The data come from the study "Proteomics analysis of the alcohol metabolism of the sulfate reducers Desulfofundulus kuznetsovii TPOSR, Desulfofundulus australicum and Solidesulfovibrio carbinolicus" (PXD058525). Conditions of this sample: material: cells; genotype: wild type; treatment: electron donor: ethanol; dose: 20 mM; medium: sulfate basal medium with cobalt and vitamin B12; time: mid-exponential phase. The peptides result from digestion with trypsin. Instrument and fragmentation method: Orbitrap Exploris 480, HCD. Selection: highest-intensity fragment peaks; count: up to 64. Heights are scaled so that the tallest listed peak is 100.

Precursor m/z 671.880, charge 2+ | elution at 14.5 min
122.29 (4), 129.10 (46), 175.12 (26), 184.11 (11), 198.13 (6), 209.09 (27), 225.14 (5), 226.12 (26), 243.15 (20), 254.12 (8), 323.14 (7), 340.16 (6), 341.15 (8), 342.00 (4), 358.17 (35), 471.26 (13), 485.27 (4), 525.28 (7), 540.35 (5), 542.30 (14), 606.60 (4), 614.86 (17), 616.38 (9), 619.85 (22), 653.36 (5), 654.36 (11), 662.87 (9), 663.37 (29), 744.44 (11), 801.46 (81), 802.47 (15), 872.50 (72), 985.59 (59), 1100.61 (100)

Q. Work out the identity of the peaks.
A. y(1) at 175.12 | b(2)-H2O at 225.14 | b(2)-NH3 at 226.12 | b(2) at 243.15 | b(3)-H2O at 340.16 | b(3)-NH3 at 341.15 | b(3) at 358.17 | b(4) at 471.26 | b(5)-NH3 at 525.28 | b(5) at 542.30 | y(11)^2 at 614.86 | y(5) at 616.38 | p-H2O^2 at 662.87 | p-NH3^2 at 663.37 | y(6) at 744.44 | y(7) at 801.46 | y(8) at 872.50 | y(9) at 985.59 | y(10) at 1100.61

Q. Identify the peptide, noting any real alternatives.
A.
1) NKDLAGQNTLLR [firm]